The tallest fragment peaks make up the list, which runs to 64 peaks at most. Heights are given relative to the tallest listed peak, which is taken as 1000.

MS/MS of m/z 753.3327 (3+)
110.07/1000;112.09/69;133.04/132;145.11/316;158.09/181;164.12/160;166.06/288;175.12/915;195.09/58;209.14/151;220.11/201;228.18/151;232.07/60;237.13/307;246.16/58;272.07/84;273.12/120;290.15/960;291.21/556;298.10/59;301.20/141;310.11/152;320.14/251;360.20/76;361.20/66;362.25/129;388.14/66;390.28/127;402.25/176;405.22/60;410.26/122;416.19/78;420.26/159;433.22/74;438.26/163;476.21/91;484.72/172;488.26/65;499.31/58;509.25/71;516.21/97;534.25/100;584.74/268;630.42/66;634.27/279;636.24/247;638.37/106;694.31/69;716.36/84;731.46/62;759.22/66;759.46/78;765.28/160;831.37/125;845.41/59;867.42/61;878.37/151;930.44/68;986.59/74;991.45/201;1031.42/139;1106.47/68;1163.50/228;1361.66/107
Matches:
1. VHK(itraq4)EC(cam)C(cam)HGDLLEC(cam)ADDR - 99%
Modifications: an iTRAQ 4-plex tag on K3, carbamidomethylation on C5, carbamidomethylation on C6 and carbamidomethylation on C13
Chemical formula: C87[13C]3H144N29[15N]O32S3
Mass error: -1.5 ppm
From protein: Albumin (ALB, P02769)
Position in protein: 264-280
Residues the ladder does not order: V1-H2, K3-E4, C5-H7, A14-D15
Peak annotations:
110.07/1000 imm. H;112.09/69 imm. R-NH3;133.04/132 imm. C(cam);145.11/316 cleaved tag;158.09/181 y(1)-NH3;164.12/160 unassigned;166.06/288 unassigned;175.12/915 y(1);195.09/58 internal HG;209.14/151 a(2);220.11/201 unassigned;228.18/151 unassigned;232.07/60 internal C(cam)A;237.13/307 b(2);246.16/58 unassigned;272.07/84 unassigned;273.12/120 y(2)-NH3;290.15/960 y(2);291.21/556 unassigned;298.10/59 internal C(cam)H;301.20/141 unassigned;310.11/152 y(5)-NH3(2+);320.14/251 unassigned;360.20/76 unassigned;361.20/66 unassigned;362.25/129 unassigned;388.14/66 y(3)-NH3;390.28/127 unassigned;402.25/176 internal K(itraq4)E;405.22/60 unassigned;410.26/122 internal HK(itraq4);416.19/78 unassigned;420.26/159 unassigned;433.22/74 unassigned;438.26/163 unassigned;476.21/91 y(4);484.72/172 unassigned;488.26/65 unassigned;499.31/58 unassigned;509.25/71 unassigned;516.21/97 unassigned;534.25/100 unassigned;584.74/268 unassigned;630.42/66 unassigned;634.27/279 b(9)(2+);636.24/247 y(5);638.37/106 b(4);694.31/69 unassigned;716.36/84 unassigned;731.46/62 unassigned;759.22/66 unassigned;759.46/78 unassigned;765.28/160 y(6);831.37/125 unassigned;845.41/59 unassigned;867.42/61 unassigned;878.37/151 y(7);930.44/68 unassigned;986.59/74 unassigned;991.45/201 y(8);1031.42/139 unassigned;1106.47/68 y(9);1163.50/228 y(10);1361.66/107 unassigned

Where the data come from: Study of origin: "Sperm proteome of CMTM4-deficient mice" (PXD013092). The sample was taken from Mus musculus. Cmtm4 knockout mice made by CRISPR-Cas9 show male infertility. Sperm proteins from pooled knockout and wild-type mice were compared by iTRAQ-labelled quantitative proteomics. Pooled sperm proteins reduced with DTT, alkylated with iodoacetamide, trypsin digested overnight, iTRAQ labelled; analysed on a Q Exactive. Conditions of this sample: material: sperm; itraq mix: Cmtm4 knockout and wild type. Proteins were digested with trypsin. MS instrument: Q Exactive.